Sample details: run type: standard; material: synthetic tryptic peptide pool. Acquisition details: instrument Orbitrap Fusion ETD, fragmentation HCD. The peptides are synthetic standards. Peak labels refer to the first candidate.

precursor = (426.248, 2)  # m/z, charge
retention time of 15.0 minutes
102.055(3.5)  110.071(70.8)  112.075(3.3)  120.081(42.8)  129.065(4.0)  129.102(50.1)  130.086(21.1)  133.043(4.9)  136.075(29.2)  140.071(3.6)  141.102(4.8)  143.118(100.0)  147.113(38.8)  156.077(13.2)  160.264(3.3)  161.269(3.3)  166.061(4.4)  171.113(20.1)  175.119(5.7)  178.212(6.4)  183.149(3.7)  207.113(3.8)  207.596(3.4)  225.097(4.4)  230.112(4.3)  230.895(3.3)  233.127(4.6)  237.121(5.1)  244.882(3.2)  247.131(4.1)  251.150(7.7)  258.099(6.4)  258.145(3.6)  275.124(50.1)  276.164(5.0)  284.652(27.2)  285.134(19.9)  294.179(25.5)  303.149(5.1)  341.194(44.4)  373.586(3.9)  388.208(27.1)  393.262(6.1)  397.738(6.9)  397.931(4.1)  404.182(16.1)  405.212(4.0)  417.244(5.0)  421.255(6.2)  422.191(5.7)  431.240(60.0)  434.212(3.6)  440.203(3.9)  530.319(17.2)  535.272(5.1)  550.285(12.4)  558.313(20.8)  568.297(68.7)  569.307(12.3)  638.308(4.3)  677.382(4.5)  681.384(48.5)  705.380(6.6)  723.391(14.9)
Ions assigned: 110.071 (immonium H) | 120.081 (immonium F) | 129.102 (y(1)-H2O) | 130.086 (y(1)-NH3) | 143.118 (a(2)) | 147.113 (y(1)) | 171.113 (b(2)) | 247.131 (internal HH-CO) | 251.150 (internal IH) | 275.124 (internal HH) | 284.652 (y(4)²⁺) | 285.134 (internal HF) | 294.179 (y(2)) | 341.194 (y(5)²⁺) | 388.208 (internal IHH) | 393.262 (a(4)) | 397.738 (y(6)²⁺) | 417.244 (p-H2O²⁺) | 421.255 (b(4)) | 422.191 (internal HHF) | 431.240 (y(3)) | 530.319 (a(5)) | 535.272 (internal IHHF) | 550.285 (y(4)-H2O) | 558.313 (b(5)) | 568.297 (y(4)) | 569.307 (y(4) iso1) | 677.382 (a(6)) | 681.384 (y(5)) | 705.380 (b(6))
Peptide: GLIHHFK, 99%
Modifications: none | Calculated monoisotopic mass: 850.4814 Da | Explained intensity: 81% | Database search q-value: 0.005